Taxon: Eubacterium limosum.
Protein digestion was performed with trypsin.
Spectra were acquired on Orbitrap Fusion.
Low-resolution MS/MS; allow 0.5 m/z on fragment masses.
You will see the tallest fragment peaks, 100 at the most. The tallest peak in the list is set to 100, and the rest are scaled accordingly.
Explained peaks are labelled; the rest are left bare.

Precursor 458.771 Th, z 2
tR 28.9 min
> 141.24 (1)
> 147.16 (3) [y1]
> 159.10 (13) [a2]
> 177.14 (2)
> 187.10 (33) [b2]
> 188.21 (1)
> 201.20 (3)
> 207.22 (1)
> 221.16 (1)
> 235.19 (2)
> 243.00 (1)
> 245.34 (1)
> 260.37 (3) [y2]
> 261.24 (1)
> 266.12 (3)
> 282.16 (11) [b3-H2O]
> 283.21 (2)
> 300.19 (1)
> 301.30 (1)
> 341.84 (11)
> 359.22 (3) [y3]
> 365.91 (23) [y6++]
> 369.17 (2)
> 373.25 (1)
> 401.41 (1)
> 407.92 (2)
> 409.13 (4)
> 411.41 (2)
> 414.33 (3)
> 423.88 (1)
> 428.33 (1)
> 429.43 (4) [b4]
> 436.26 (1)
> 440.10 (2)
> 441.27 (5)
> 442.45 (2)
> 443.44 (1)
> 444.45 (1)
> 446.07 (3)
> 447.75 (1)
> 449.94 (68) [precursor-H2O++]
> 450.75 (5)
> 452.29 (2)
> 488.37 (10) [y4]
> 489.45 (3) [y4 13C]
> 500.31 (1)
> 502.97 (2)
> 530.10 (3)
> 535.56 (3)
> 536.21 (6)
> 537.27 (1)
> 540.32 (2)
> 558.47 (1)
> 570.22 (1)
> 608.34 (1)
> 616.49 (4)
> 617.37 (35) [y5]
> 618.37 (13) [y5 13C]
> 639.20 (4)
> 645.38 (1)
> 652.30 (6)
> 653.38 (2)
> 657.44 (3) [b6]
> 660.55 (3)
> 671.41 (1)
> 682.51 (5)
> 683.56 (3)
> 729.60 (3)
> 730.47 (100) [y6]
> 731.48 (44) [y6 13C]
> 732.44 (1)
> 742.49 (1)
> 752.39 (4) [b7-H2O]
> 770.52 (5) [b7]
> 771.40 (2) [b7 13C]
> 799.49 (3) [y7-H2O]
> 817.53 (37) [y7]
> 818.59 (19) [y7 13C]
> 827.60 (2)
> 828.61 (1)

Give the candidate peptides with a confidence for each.
VSIEEVLK [high]

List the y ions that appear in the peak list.
y1, y2, y3, y4, y5, y6 and y7.